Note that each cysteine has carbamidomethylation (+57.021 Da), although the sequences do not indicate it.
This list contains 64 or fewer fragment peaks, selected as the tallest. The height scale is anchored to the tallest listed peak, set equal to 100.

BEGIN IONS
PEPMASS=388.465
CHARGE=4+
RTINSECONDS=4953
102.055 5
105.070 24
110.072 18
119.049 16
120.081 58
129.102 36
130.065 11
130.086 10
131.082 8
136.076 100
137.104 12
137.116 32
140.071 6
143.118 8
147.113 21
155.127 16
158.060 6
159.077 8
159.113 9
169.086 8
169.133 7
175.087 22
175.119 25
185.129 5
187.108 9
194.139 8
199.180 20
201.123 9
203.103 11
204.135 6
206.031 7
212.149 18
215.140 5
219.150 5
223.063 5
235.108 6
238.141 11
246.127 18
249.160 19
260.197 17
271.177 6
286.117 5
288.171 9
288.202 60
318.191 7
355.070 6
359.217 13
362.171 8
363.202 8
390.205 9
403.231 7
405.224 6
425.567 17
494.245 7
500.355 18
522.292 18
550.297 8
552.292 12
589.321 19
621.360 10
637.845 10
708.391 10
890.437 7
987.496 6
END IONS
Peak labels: 136.076 is immonium Y, 288.202 is y2, 120.081 is immonium F, 175.119 is y1, 249.160 is a2, 589.321 is y9 2+, 425.567 is y10 3+, 637.845 is y10 2+, 550.297 is y4, 403.231 is y3, 271.177 is y2-NH3, 102.055 is immonium E
Call: YLPVRKEDFDLR
Certainty: 99%
PTMs: none
Elemental formula: C71H111N19O20
Intensity explained: 36%
Bonds covered: 6 of 11
Order not fixed by the main ion series: Y1-L2, V4-D8

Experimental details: The sample is from Homo sapiens. The sample: material: breast tumour tissue (FFPE) spiked with super-SILAC mix. The protease here was trypsin. Fragmentation mode: HCD.